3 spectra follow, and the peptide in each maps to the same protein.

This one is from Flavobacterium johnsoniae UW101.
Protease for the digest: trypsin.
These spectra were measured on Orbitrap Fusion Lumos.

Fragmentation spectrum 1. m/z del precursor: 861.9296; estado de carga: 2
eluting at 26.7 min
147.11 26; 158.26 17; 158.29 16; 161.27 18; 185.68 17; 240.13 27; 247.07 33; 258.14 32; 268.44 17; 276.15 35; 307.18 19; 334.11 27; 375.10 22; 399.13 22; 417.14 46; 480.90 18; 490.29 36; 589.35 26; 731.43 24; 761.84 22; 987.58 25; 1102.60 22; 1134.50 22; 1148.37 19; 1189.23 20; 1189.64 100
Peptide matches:
  MDSTVSDQKAAVTIEK (near certain, 99%)
Ions assigned:
147.11	y1 +K
276.15	y2 +E
490.29	y4 +TI
589.35	y5 +V
731.43	y7 +AA
987.58	y9 +QK
1102.60	y10 +D
1189.64	y11 +S
247.07	b2 +MD
334.11	b3 +S
1134.50	b11
258.14	y2-H2O
417.14	b4-H2O

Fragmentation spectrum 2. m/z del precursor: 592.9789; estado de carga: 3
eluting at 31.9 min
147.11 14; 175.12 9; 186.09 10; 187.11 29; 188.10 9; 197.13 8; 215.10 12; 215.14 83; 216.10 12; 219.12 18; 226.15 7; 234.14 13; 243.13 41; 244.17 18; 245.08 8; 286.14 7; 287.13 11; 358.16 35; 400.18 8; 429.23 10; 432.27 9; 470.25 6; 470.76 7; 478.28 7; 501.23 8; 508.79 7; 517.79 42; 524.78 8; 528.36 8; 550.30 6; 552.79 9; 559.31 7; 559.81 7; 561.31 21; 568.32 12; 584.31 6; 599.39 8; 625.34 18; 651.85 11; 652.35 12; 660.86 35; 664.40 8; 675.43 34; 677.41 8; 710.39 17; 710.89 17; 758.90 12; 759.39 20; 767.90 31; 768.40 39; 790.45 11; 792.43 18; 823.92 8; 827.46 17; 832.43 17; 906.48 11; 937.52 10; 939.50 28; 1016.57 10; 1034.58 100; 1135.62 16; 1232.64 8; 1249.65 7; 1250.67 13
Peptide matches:
  LEDVANTPFDFRKPK (near certain, 99%)
Ions assigned:
147.11	y1 +K
244.17	y2 +P
528.36	y4 +RK
675.43	y5 +F
790.45	y6 +D
937.52	y7 +F
1034.58	y8 +P
517.79	y8++
1135.62	y9 +T
568.32	y9++
625.34	y10++ +N
660.86	y11++ +A
710.39	y12++ +V
767.90	y13++ +D
832.43	y14++ +E
243.13	b2 +LE
358.16	b3 +D
226.15	y2-H2O
1016.57	y8-H2O
508.79	y8-H2O++
559.31	y9-H2O++
1232.64	y10-NH3
651.85	y11-H2O++
652.35	y11-NH3++
758.90	y13-H2O++
759.39	y13-NH3++
215.14	a2
186.09	AN internal
187.11	DV-CO internal
188.10	NT-CO internal
215.10	DV internal
216.10	NT internal
245.08	ED internal
286.14	DVA internal
287.13	ANT internal
400.18	DVAN internal
432.27	FRK internal
559.81	y9-H2O++ 13C
710.89	y12++ 13C
768.40	y13++ 13C

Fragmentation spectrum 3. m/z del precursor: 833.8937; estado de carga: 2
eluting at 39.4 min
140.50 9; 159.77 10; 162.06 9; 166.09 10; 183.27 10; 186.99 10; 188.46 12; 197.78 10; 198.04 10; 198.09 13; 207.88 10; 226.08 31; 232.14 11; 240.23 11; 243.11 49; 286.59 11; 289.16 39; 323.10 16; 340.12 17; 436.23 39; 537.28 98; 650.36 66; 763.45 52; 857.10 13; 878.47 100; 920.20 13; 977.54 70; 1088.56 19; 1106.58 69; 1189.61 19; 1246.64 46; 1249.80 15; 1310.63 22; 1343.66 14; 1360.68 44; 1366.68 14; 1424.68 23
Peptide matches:
  NQNGM[Oxidation]EVDIITFGGR (near certain, 99%)
Ions assigned:
232.14	y2 +GR
289.16	y3 +G
436.23	y4 +F
537.28	y5 +T
650.36	y6 +I
763.45	y7 +I
878.47	y8 +D
977.54	y9 +V
1106.58	y10 +E
1310.63	y12 +GM[Oxidation]
1424.68	y13 +N
243.11	b2 +NQ
1088.56	y10-H2O
1189.61	y11-CH4SO
1246.64	y12-CH4SO
1360.68	y13-CH4SO
226.08	b2-NH3
340.12	b3-NH3

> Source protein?
Aldose 1-epimerase (Fjoh_1122, A5FKW4).

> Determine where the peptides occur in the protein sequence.
MDSTVSDQKAAVTIEK (29-44), NQNGMEVDIITFGGR (63-77), LEDVANTPFDFRKPK (257-271).

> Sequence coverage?
Covered: 46 of 392 residues = 12%.